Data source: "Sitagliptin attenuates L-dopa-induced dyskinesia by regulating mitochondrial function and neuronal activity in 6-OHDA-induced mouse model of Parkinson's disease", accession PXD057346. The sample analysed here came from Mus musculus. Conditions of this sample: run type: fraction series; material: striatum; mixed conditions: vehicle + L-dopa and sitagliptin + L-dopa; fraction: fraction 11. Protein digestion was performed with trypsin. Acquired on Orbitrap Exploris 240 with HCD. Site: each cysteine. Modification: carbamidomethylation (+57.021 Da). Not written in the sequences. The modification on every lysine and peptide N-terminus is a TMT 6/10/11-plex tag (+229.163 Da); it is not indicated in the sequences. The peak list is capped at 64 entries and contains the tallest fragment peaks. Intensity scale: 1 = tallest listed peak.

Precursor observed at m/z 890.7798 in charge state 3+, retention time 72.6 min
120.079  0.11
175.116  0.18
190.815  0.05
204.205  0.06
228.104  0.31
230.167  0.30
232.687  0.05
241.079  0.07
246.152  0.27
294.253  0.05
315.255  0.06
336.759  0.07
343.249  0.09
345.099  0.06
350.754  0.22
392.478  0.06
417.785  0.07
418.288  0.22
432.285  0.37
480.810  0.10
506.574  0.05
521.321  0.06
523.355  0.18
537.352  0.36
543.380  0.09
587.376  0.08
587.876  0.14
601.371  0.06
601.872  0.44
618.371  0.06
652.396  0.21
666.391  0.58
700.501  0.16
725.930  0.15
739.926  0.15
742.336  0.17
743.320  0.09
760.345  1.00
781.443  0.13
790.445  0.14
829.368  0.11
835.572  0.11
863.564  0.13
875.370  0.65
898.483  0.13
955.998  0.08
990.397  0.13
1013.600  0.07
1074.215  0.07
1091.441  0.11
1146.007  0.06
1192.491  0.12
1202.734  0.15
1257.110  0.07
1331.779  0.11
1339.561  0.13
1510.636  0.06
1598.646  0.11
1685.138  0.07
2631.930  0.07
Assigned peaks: F immonium = 120.079, y1 = 175.116, tag ion = 230.167, y2 = 246.152, a1 = 315.255, b1 = 343.249, b2²⁺ = 350.754, b3²⁺ = 432.285, b4²⁺ = 480.810, int. KY = 521.321, b5²⁺ = 537.352, b6²⁺ = 601.872, int. KYP = 618.371, b7²⁺ = 666.391, b2 = 700.501, b8²⁺ = 739.926, y6-H2O = 742.336, y6-NH3 = 743.320, y6 = 760.345, b9-H2O²⁺ = 781.443, b9²⁺ = 790.445, a3 = 835.572, b3 = 863.564, y7 = 875.370, b11²⁺ = 898.483, b12²⁺ = 955.998, y8 = 990.397, y9 = 1091.441, y10 = 1192.491, b6 = 1202.734, b7 = 1331.779, y11 = 1339.561
Assignment: LKYPLEEFTTDN[Deamidated]QQEEAR - high, 99%
Molecular formula: C112[13C]8H186N26[15N]2O40
Calculated monoisotopic mass: 2669.3590 Da
Mass error: -15.5 ppm
Share of listed intensity explained: 72%
Protein match: 4-aminobutyrate aminotransferase, mitochondrial (Abat, P61922)
Species: Mus musculus
Order not shown by the fragments: Q13-E16